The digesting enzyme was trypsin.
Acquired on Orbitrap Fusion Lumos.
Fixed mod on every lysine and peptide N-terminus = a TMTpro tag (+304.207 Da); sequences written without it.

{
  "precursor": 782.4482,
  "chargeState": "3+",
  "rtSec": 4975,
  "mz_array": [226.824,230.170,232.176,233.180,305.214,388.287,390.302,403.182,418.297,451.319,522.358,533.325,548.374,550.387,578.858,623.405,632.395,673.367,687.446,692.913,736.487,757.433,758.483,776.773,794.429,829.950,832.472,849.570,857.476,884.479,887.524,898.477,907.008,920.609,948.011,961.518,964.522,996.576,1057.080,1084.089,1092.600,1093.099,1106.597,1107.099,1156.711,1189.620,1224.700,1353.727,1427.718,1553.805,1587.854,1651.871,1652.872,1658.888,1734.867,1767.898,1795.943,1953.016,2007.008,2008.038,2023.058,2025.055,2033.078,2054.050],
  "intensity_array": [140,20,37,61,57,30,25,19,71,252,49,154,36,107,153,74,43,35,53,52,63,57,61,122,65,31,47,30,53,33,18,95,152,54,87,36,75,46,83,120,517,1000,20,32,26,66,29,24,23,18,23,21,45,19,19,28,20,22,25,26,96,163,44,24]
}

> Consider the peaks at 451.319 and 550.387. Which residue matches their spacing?
Delta = 99.068; match: valine (V) (residue mass 99.068).

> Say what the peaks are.
m/z 451.319: y1
m/z 550.387: y2
m/z 687.446: y3
m/z 758.483: y4
m/z 887.524: y5
m/z 1156.711: y7
m/z 578.858: y7++
m/z 692.913: y9++
m/z 757.433: y10++
m/z 857.476: y12++
m/z 907.008: y13++
m/z 964.522: y14++
m/z 418.297: b1
m/z 533.325: b2
m/z 632.395: b3
m/z 832.472: b5
m/z 961.518: b6
m/z 1189.620: b8
m/z 673.367: b9++
m/z 1587.854: b11
m/z 794.429: b11++
m/z 1658.888: b12
m/z 829.950: b12++
m/z 1795.943: b13
m/z 898.477: b13++
m/z 948.011: b14++
m/z 390.302: a1
m/z 776.773: precursor-NH3+++
m/z 305.214: whole tag

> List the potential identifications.
IDVAEELDRLEAHVK
Estimated probability: 0.99

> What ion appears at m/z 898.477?
m/z 898.477 is assigned as b13++, that is, the first 13 residues (IDVAEELDRLEAH), charge 2+.